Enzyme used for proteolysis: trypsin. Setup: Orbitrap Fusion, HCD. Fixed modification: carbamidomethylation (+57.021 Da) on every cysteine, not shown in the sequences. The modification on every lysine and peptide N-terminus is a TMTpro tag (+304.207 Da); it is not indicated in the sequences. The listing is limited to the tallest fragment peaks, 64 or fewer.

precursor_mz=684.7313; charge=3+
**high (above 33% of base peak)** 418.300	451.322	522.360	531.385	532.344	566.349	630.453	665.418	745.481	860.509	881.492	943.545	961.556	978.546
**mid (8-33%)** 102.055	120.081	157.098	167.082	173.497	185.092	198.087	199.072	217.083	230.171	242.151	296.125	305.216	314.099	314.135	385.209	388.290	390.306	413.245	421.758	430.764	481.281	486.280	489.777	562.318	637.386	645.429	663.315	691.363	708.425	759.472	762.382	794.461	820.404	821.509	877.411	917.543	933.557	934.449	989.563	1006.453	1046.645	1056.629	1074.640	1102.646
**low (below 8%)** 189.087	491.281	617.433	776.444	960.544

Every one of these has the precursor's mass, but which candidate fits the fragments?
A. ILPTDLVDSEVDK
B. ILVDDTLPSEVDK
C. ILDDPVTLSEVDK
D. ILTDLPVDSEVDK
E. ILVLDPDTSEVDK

B: ILVDDTLPSEVDK. Matching the b and y ions to the spectrum gives 7 for A, 14 for B, 7 for C, 7 for D and 8 for E.

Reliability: almost certain
Labelled peaks: 102.055: immonium E | 157.098: internal-PS-CO | 167.082: internal-PS-H2O | 185.092: internal-PS | 189.087: internal-DT-CO | 199.072: internal-DT-H2O | 217.083: internal-DT | 296.125: internal-PSE-H2O | 305.216: tag ion | 314.135: internal-PSE | 390.306: a1 | 418.300: b1 | 451.322: y1 | 489.777: y6²⁺ | 531.385: b2 | 566.349: y2 | 630.453: b3 | 665.418: y3 | 745.481: b4 | 776.444: y4-H2O | 794.461: y4 | 860.509: b5 | 881.492: y5 | 933.557: a6 | 943.545: b6-H2O | 960.544: y6-H2O | 961.556: b6 | 978.546: y6 | 1046.645: a7 | 1056.629: b7-H2O | 1074.640: b7